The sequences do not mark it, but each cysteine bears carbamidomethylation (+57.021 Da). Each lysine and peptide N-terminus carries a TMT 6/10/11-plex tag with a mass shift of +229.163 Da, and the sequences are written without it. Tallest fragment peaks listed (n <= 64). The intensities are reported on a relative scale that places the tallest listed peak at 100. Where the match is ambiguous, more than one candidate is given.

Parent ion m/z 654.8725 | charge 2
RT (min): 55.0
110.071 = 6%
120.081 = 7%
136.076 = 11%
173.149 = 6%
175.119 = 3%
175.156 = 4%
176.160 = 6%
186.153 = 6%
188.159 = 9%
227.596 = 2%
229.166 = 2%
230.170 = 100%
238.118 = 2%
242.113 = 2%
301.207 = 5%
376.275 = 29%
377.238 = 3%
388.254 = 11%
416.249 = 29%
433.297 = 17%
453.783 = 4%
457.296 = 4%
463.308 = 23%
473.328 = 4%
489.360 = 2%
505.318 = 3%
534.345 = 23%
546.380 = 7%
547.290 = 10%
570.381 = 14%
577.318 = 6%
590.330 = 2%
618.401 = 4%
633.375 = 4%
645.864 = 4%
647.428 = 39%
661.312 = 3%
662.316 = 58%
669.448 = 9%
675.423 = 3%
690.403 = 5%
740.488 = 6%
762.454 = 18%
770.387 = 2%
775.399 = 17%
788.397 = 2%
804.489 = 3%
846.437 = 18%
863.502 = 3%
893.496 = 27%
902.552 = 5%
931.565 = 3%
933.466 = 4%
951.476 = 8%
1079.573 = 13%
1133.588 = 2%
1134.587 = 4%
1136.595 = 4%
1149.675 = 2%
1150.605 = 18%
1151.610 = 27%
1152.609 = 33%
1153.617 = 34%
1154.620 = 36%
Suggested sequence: WMDLASK
Probability: 0.99
Modified residues: only the fixed ones; Elemental formula: C54[13C]8H99N11[15N]2O15S; Matched intensity: 52%; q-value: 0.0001; Protein match: Myosin-binding protein C, slow-type (Mybpc1, A0A571BEN1); Protein positions: 86-92; Organism: Mus musculus; Order not fixed by the main ion series: none
Interpreted peaks:
mz,ion
230.170,cleaved tag
376.275,y1
388.254,a1
416.249,b1
463.308,y2
534.345,y3
547.290,b2
645.864,parent-H2O²⁺
647.428,y4
662.316,b3
762.454,y5
775.399,b4
846.437,b5
893.496,y6
933.466,b6

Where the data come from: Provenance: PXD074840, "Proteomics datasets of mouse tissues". Material from Mus musculus was analysed. Sample details: strain: C57BL/6N; sex: male and female mixed in TMT set. The sample was digested using trypsin. Tandem mass spectra were obtained on Orbitrap Exploris 240 by means of HCD fragmentation.